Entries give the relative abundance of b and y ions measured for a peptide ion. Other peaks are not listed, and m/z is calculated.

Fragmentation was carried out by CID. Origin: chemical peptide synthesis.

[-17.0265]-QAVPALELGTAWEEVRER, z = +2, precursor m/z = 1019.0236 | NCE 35
304.162 (3.0) y2; 379.198 (16.0) b4; 450.235 (26.0) b5; 460.263 (3.0) y3; 559.331 (23.0) y4
563.319 (11.0) b6; 588.294 (5.0) y9^2+; 616.805 (11.0) y10^2+; 673.347 (66.0) y11^2+; 688.374 (20.0) y5
692.361 (10.0) b7; 737.868 (10.0) y12^2+; 794.410 (13.0) y13^2+; 805.445 (5.0) b8; 817.416 (6.0) y6
829.928 (4.0) y14^2+; 862.467 (3.0) b9; 878.455 (100.0) y15^2+; 927.989 (11.0) y16^2+; 963.515 (3.0) b10
1003.496 (8.0) y7; 1074.533 (9.0) y8; 1175.580 (6.0) y9; 1220.631 (3.0) b12; 1232.602 (14.0) y10
1345.686 (8.0) y11; 1349.674 (2.0) b13; 1474.729 (6.0) y12; 1587.812 (2.0) y13; 1658.850 (1.0) y14
1733.886 (6.0) b16; 1862.928 (24.0) b17

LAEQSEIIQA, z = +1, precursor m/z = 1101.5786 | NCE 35
314.171 (1.0) b3; 442.230 (5.0) b4; 529.262 (3.0) b5; 573.324 (1.0) y5; 658.304 (21.0) b6
660.356 (5.0) y6; 771.388 (79.0) b7; 788.415 (1.0) y7; 884.472 (100.0) b8; 917.457 (5.0) y8
1012.531 (74.0) b9

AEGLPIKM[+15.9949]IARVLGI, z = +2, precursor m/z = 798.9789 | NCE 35
258.108 (21.4) b3; 371.193 (14.3) b4; 508.818 (14.3) y9^2+; 557.377 (21.4) y5; 598.845 (21.4) b11^2+
613.886 (100.0) y11^2+; 628.414 (21.4) y6; 648.379 (28.6) b12^2+; 670.428 (7.1) y12^2+; 698.939 (78.6) y13^2+
704.921 (71.4) b13^2+; 733.432 (28.6) b14^2+; 741.498 (21.4) y7; 888.534 (28.6) y8; 1016.628 (21.4) y9
1226.765 (78.6) y11